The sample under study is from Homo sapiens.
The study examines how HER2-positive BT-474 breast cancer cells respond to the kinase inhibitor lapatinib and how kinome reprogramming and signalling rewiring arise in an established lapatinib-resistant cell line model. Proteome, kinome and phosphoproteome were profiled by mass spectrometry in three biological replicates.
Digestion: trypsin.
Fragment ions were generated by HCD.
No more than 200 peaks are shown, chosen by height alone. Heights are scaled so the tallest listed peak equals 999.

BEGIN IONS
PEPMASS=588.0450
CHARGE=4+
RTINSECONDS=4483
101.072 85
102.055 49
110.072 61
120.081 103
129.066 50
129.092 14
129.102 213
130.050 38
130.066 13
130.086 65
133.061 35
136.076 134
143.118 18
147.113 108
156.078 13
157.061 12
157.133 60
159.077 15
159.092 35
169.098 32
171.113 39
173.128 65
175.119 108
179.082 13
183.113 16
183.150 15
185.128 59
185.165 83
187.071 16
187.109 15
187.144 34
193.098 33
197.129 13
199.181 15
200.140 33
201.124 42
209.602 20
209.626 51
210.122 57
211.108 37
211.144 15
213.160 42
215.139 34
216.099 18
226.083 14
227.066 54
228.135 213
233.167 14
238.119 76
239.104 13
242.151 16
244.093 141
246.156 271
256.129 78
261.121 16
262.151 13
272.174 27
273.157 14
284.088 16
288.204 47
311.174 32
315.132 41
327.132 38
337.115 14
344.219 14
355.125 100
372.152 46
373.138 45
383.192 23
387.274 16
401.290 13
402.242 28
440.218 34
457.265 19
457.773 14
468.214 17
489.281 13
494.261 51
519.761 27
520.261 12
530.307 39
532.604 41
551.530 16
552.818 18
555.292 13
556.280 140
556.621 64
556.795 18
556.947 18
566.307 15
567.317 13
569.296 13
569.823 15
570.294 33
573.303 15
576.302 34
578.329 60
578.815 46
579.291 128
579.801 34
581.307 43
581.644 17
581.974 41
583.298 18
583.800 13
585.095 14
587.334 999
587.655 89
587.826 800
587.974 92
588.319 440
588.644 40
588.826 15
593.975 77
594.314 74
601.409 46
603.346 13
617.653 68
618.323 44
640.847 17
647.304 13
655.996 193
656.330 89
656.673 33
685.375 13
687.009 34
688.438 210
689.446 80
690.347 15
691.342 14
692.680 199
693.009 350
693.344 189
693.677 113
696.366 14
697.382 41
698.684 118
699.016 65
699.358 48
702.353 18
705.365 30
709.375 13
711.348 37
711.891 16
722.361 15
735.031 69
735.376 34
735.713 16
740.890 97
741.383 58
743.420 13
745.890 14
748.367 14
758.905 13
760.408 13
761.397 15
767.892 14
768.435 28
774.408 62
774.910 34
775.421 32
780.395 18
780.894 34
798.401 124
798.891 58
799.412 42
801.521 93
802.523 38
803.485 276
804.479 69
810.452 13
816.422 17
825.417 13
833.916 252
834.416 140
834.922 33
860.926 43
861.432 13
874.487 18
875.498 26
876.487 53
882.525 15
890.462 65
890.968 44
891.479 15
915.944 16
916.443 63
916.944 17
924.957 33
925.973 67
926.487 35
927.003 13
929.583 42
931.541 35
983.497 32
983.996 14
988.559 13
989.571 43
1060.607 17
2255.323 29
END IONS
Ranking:
  (+42.01)-NVQDAIADAEQRGEHALKDAR, 99%
Modified residues: acetylation on the N-terminus
Molecular formula: C96H157N33O36
Error: +1.7 ppm
Share of listed intensity explained: 25%
Cleavages seen: 14 of 20
From protein: Keratin, type II cytoskeletal 2 epidermal (KRT2, P35908)
Organism: Homo sapiens
Annotated peaks: 175.119 y1, 246.156 y2, 489.281 y4, 810.452 y7, 640.847 y11(2+), 705.365 y12(2+), 740.890 y13(2+), 494.261 y13(3+), 798.401 y14(2+), 532.604 y14(3+), 833.916 y15(2+), 556.280 y15(3+), 890.462 y16(2+), 593.975 y16(3+), 925.973 y17(2+), 617.653 y17(3+), 983.497 y18(2+), 655.996 y18(3+), 698.684 y19(3+), 157.061 b1, 256.129 b2, 696.366 y12-18(2+), 238.119 b2-18, 239.104 b2-17, 129.066 a1, 228.135 a2, 315.132 int(QDA), 101.072 immonium Q, 102.055 immonium E, 110.072 immonium H, 594.314 y16(3+) iso1, 656.330 y18(3+) iso1, 699.016 y19(3+) iso1, 834.416 y15(2+) iso1, 834.922 y15(2+) iso2, 890.968 y16(2+) iso1, 983.996 y18(2+) iso1